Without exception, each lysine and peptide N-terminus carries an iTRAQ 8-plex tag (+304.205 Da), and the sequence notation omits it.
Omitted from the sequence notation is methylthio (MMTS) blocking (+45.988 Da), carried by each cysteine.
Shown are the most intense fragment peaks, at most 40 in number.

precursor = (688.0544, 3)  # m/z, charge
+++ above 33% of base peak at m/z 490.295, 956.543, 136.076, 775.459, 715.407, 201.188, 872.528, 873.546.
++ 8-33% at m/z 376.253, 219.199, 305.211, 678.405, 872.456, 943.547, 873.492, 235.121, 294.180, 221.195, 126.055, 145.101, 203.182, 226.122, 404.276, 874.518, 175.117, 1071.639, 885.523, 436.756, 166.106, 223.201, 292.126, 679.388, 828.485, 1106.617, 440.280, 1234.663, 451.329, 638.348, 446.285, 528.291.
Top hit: ANPQLGAYAPPPHVIGR (prob. 0.99)
Modifications: only the fixed ones
Mass error: -0.6 ppm
Explained intensity: 55%
Bonds covered: 11 of 16
Peak labels: 136.076 (Imm-Y), 175.117 (y1), 235.121 (int(PH)), 305.211 (whole tag), 376.253 (b1), 436.756 (y8(2+)), 490.295 (b2), 528.291 (int(PPPHV)), 678.405 (y6), 715.407 (b4), 775.459 (y7), 828.485 (b5), 885.523 (b6), 943.547 (y9), 956.543 (b7), 1106.617 (y10), 1234.663 (y12)

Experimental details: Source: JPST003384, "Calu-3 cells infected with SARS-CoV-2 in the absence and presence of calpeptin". Sample source (organism): Homo sapiens. Conditions of this sample: strain: Calu-3; material: cells. The protein sample was treated with trypsin for digestion. The data come from TripleTOF 5600.